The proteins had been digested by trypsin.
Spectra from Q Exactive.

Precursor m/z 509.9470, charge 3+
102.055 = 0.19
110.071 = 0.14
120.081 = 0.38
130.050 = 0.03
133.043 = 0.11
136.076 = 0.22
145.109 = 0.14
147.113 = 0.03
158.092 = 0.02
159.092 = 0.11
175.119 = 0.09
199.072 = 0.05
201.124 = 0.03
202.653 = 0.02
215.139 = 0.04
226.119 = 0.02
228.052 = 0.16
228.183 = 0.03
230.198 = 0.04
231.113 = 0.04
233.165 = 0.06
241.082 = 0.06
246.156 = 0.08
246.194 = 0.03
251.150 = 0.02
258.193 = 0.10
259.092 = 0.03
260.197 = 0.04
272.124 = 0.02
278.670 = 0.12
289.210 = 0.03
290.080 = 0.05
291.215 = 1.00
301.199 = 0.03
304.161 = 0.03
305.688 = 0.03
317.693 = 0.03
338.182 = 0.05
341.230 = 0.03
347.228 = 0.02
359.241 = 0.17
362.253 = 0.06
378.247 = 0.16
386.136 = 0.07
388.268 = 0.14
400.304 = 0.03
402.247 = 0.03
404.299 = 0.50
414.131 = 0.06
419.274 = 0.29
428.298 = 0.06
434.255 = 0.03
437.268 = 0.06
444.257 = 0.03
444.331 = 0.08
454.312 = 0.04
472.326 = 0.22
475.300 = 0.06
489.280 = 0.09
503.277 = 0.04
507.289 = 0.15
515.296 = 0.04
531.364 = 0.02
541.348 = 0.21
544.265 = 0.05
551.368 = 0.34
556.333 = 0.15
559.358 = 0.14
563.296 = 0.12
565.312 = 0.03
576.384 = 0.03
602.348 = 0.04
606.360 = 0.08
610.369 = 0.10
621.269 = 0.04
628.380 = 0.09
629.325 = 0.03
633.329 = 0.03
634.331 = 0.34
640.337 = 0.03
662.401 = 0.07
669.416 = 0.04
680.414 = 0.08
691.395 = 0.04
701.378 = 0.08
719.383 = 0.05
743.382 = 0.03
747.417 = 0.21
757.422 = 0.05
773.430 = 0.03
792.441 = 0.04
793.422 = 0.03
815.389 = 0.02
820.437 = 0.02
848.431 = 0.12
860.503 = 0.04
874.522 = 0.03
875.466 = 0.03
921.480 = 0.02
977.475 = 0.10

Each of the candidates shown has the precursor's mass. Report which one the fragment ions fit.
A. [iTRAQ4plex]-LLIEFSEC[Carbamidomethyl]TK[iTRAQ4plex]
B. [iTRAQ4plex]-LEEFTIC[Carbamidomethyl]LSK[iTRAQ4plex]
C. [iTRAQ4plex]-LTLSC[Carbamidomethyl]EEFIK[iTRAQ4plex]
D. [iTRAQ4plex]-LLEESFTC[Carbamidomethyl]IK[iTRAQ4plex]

[iTRAQ4plex]-LTLSC[Carbamidomethyl]EEFIK[iTRAQ4plex] (C).

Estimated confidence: 99%
Fragment annotation: 102.06 imm. E | 120.08 imm. F | 133.04 imm. C(cam) | 145.11 cleaved tag | 201.12 int LS | 202.65 y2 2+ | 215.14 int TL | 230.20 a1 | 241.08 int EE-H2O | 258.19 b1 | 259.09 int EE | 290.08 int C[Carbamidomethyl]E | 291.22 y1 | 341.23 b2-H2O | 359.24 b2 | 404.30 y2 | 444.33 a3 | 454.31 b3-H2O | 472.33 b3 | 531.36 a4 | 541.35 b4-H2O | 551.37 y3 | 559.36 b4 | 662.40 y4-H2O | 680.41 y4 | 691.40 a5 | 701.38 b5-H2O | 719.38 b5 | 820.44 a6 | 848.43 b6 | 977.48 b7